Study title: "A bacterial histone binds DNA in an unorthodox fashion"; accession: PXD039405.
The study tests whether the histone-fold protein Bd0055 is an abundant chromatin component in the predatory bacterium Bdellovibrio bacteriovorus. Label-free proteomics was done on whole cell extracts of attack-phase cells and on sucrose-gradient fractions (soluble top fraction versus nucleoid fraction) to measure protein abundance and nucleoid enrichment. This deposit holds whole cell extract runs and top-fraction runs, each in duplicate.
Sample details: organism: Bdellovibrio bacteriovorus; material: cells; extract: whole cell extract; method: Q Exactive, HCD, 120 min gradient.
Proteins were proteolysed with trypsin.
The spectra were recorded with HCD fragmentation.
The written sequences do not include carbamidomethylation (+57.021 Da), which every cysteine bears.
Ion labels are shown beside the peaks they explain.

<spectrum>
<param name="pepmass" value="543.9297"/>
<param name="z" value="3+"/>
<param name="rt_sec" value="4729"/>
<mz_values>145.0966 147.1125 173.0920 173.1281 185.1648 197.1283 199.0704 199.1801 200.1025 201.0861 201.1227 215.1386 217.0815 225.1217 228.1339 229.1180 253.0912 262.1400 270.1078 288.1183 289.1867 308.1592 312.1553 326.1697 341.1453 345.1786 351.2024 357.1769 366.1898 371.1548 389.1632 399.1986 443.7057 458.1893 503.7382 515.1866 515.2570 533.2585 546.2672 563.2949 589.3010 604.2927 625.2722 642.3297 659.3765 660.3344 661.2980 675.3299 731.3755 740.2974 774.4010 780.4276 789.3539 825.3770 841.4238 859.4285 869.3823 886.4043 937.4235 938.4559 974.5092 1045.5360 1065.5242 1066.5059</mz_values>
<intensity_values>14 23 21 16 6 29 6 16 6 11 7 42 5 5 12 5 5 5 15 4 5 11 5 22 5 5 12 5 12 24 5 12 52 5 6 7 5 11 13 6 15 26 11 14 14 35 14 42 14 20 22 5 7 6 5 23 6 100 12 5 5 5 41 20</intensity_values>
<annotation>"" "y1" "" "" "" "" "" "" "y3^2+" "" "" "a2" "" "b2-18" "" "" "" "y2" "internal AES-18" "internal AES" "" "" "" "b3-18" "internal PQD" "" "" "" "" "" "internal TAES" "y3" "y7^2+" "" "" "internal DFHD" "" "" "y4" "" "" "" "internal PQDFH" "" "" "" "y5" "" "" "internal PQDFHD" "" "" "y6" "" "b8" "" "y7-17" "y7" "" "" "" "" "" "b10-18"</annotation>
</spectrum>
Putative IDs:
1. EITAESIPQDFHDK [99%]
PTMs: none; Elemental formula: C71H108N18O26; Error: -0.6 ppm; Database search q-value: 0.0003; From protein: S-adenosylmethionine-dependent methyltransferase domain-containing protein (Bd3615, Q6MHD5); Taxon: Bdellovibrio bacteriovorus; Measured neutral mass: 1628.767 Da